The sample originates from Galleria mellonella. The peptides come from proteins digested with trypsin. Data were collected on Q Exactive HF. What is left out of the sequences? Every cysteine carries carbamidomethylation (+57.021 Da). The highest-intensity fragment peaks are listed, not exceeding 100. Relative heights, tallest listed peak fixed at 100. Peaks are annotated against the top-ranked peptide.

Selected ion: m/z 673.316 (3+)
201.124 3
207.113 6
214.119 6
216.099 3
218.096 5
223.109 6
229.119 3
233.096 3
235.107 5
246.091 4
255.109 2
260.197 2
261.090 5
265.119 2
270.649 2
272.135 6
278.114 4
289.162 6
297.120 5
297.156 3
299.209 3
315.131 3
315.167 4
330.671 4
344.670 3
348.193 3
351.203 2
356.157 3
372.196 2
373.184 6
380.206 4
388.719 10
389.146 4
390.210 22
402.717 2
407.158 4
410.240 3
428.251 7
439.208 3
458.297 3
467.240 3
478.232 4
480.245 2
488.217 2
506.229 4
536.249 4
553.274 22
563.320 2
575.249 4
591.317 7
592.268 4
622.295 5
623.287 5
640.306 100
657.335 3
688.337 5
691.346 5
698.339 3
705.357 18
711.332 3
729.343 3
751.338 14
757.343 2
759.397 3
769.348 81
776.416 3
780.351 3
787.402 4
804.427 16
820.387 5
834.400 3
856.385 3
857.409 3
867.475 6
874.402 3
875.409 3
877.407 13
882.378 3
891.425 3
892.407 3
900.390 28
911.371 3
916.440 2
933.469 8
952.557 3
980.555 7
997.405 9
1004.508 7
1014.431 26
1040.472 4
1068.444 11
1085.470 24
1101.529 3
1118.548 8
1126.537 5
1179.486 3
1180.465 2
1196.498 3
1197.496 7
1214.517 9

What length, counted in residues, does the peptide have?
It contains 17 residues.

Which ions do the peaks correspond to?
- y5, 640.306
- y6, 769.348
- y7, 900.390
- y8, 1014.431
- y9, 1085.470
- y4, 553.274
- y3, 390.210
- b6, 705.357
- b7, 804.427
- y6-H2O, 751.338
- y9-NH3, 1068.444
- y8-NH3, 997.405
- y10, 1214.517
- b10, 1118.548
- b8, 933.469
- b4, 428.251
- y10-NH3, 1197.496
- b5, 591.317
- b9, 1004.508
- y2, 289.162
- y3-NH3, 373.184
- int NV, 214.119
- y2-NH3, 272.135
- int ME, 261.090
- b6-NH3, 688.337
- int EAN-H2O, 297.120
- y5-H2O, 622.295
- int NM-CO, 218.096
- int YN, 278.114
- int EYNV, 506.229
- int EYN, 407.158
- int GKEY, 478.232
- int GKE, 315.167
- int EYN-H2O, 389.146
- y4-NH3, 536.249
- int NM, 246.091
- b7-NH3, 787.402
- b8++, 467.240
- int GKE-H2O, 297.156
- int EAN, 315.131
- int TN, 216.099
- b6-NH3++, 344.670
- int ME-CO, 233.096
- b4-H2O, 410.240
- int VE, 229.119
- b3, 299.209
- y10-H2O, 1196.498
- y7-H2O, 882.378
- b10-NH3, 1101.529
- int VE-CO, 201.124
- b15-H2O++, 856.385
- int YT, 265.119
- y3-H2O, 372.196
- b8-NH3, 916.440
- b7++, 402.717
- a5, 563.320

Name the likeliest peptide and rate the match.
- IGKEYNVEANMESYTNR, 0.99
Another precursor seems to contribute: TSRPNTPILYPNDEQFK/3 at m/z 674.01, with b6 657.335, y6 780.351, b8 867.475, y7 877.407, b9 980.555, y8 1040.472